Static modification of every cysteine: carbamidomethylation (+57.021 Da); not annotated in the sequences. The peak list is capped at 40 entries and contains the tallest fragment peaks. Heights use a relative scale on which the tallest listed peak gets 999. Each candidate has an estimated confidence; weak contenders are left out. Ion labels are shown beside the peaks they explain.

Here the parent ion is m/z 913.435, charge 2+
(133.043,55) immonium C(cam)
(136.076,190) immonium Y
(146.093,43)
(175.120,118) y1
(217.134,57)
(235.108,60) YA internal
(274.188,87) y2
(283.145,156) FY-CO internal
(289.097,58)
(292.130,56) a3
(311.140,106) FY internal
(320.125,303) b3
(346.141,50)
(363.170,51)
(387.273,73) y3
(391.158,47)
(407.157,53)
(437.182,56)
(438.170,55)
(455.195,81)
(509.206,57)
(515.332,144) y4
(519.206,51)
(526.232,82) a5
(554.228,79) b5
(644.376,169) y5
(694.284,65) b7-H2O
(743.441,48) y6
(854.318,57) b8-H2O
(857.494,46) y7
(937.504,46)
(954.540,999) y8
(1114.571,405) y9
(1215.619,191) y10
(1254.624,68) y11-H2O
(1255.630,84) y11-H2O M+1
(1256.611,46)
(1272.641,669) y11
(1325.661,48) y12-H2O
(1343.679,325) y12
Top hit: GDFYAGTCPNVEQIVR
Reliability: very strong, 99%
Other possibilities: none
Mods: only the fixed ones
Explained intensity: 86%
Bond coverage: 13 of 15
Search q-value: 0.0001
Observed mass: 1824.855 Da

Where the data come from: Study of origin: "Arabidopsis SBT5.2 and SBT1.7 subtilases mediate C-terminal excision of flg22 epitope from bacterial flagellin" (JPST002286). Sample details: organism: Arabidopsis thaliana; strain: Columbia; material: submerged culture medium; genotype: wild type; medium: B5 liquid medium with 1% sucrose; extract: Lys-C/trypsin digest. Digestion was done with trypsin. The fragmentation method was HCD, and the measurements were made on Q Exactive.